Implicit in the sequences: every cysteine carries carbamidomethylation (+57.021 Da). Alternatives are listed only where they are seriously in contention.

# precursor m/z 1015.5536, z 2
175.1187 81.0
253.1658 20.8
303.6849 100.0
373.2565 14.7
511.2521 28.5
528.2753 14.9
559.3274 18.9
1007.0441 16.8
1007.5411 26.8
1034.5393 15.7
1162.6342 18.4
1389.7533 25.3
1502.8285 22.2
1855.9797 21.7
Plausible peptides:
1) LREEINLQYQALGEVVR, very likely, 90%
Chemical formula: C89H148N26O28; Calculated mass: 2029.0956 Da; Share of listed intensity explained: 73%; Bonds covered: 6 of 16; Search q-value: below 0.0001; Protein's organism: Streptococcus mutans; Observed mass: 2029.093 Da
Explained peaks: 175.12 = y1, 253.17 = b2-NH3, 373.26 = y3, 511.25 = b4-NH3, 528.28 = b4, 559.33 = y5, 1007.04 = precursor-NH3++, 1007.54 = precursor-NH3++ isotope, 1162.63 = y10, 1389.75 = y12, 1502.83 = y13, 1855.98 = b16

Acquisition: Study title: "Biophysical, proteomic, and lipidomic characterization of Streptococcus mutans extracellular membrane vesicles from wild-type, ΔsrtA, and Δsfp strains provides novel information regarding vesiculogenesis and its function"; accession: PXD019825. The sample comes from Streptococcus mutans serotype C. Recorded for this sample: material: cytoplasmic membrane; medium: Terleckyj defined medium; genotype: wild type. The peptides result from digestion with trypsin. Mass spectrometer: Q Exactive HF.